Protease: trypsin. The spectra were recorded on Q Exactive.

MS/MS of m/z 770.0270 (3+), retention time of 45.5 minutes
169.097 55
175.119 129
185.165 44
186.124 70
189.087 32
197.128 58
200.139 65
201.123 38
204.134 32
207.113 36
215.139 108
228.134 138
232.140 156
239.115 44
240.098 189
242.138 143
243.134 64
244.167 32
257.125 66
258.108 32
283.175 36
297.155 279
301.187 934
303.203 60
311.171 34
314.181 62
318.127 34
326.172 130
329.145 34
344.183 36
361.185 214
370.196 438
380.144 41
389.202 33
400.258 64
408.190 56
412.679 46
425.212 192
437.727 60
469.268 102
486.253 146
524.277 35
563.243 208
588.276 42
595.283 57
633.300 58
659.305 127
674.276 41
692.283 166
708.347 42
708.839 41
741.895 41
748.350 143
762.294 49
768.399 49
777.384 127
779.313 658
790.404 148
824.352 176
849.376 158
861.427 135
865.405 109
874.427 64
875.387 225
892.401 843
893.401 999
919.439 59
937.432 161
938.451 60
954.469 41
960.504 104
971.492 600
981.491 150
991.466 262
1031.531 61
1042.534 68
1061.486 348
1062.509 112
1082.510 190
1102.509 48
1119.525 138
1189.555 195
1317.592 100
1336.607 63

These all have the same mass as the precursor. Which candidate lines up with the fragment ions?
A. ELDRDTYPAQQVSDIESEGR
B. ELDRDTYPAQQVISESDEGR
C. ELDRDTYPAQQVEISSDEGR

The answer is B. Count of matched b and y ions: 15 for A, 18 for B and 16 for C.

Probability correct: 99%
Peaks accounted for: 169.097 is int. PA; 175.119 is y1; 200.139 is int. QV-28; 201.123 is int. IS; 215.139 is a2; 228.134 is int. QV; 232.140 is y2; 243.134 is b2; 257.125 is int. QQ; 297.155 is int. PAQ; 361.185 is y3; 380.144 is int. DTY; 425.212 is int. PAQQ; 563.243 is y5; 595.283 is b10^2+; 659.305 is b11^2+; 674.276 is y6-18; 692.283 is y6; 708.347 is y13^2+; 708.839 is b12^2+; 762.294 is y7-17; 779.313 is y7; 865.405 is a7; 875.387 is b7-18; 892.401 is y8; 893.401 is b7; 991.466 is y9; 1061.486 is b9; 1102.509 is y10-17; 1119.525 is y10; 1189.555 is b10; 1317.592 is b11